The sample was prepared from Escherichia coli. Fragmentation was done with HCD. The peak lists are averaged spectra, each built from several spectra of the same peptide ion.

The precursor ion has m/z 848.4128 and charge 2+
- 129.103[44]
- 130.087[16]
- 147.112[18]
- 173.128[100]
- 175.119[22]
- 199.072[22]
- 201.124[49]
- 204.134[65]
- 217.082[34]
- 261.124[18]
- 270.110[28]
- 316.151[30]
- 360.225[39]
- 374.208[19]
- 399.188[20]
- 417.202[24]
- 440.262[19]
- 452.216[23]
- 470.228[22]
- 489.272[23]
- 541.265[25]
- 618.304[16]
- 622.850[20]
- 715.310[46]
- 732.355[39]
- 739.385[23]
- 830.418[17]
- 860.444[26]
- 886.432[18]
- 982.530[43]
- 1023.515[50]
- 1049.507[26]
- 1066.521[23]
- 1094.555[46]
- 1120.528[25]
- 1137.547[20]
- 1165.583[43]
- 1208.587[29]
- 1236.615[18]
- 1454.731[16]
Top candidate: SIDT(carb)AAAYKNEEGVGK [confident]
Molecular formula: C71H114N20O28 | Bonds covered: 13 of 15 | Organism: Escherichia coli | Residues the ladder does not order: S1-I2, G13-V14
Peak assignments:
129.103,y1-H2O
130.087,y1-NH3
147.112,y1
173.128,a2
201.124,b2
204.134,y2
316.151,b3
360.225,y4
489.272,y5
618.304,y6
732.355,y7
860.444,y8
1023.515,y9
1094.555,y10
1165.583,y11
1236.615,y12